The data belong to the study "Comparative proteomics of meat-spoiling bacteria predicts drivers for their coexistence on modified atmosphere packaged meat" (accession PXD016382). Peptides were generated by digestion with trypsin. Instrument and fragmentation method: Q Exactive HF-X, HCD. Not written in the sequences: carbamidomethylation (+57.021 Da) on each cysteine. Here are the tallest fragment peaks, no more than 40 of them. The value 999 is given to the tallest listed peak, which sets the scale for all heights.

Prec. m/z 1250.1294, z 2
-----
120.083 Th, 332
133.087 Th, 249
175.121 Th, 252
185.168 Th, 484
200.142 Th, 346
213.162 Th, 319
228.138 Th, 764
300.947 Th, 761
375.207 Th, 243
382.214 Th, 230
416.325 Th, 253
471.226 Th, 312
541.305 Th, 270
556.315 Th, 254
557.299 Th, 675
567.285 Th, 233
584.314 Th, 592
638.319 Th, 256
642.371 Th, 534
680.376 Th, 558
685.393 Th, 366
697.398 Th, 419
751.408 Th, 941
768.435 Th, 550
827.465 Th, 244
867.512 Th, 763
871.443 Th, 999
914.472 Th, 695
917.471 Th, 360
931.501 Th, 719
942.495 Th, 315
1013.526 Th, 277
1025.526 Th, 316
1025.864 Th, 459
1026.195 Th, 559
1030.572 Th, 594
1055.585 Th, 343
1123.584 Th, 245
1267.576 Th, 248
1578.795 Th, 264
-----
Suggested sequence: NIFM(ox)NQDASFFILDAAKPVLND
Probability correct: 90%
Lower-ranked matches: none
Modifications: oxidation on M4
Elemental formula: C113H171N27O35S
Explained intensity: 21%
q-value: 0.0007
Source protein: Methyltransferase domain-containing protein (RAK27_00690, A0AAW9K066)
Organism: Carnobacterium maltaromaticum
Order not shown by the fragments: N1-I2, M4-I12, P18-D22
Ions assigned:
-----
120.083 Th, 332 [immonium F]
133.087 Th, 249 [unknown]
175.121 Th, 252 [unknown]
185.168 Th, 484 [unknown]
200.142 Th, 346 [a2]
213.162 Th, 319 [unknown]
228.138 Th, 764 [b2]
300.947 Th, 761 [unknown]
375.207 Th, 243 [b3]
382.214 Th, 230 [unknown]
416.325 Th, 253 [unknown]
471.226 Th, 312 [unknown]
541.305 Th, 270 [unknown]
556.315 Th, 254 [unknown]
557.299 Th, 675 [y5]
567.285 Th, 233 [unknown]
584.314 Th, 592 [unknown]
638.319 Th, 256 [unknown]
642.371 Th, 534 [unknown]
680.376 Th, 558 [unknown]
685.393 Th, 366 [y6]
697.398 Th, 419 [unknown]
751.408 Th, 941 [unknown]
768.435 Th, 550 [unknown]
827.465 Th, 244 [y8]
867.512 Th, 763 [unknown]
871.443 Th, 999 [unknown]
914.472 Th, 695 [unknown]
917.471 Th, 360 [unknown]
931.501 Th, 719 [unknown]
942.495 Th, 315 [y9]
1013.526 Th, 277 [unknown]
1025.526 Th, 316 [unknown]
1025.864 Th, 459 [unknown]
1026.195 Th, 559 [unknown]
1030.572 Th, 594 [unknown]
1055.585 Th, 343 [y10]
1123.584 Th, 245 [unknown]
1267.576 Th, 248 [unknown]
1578.795 Th, 264 [unknown]
-----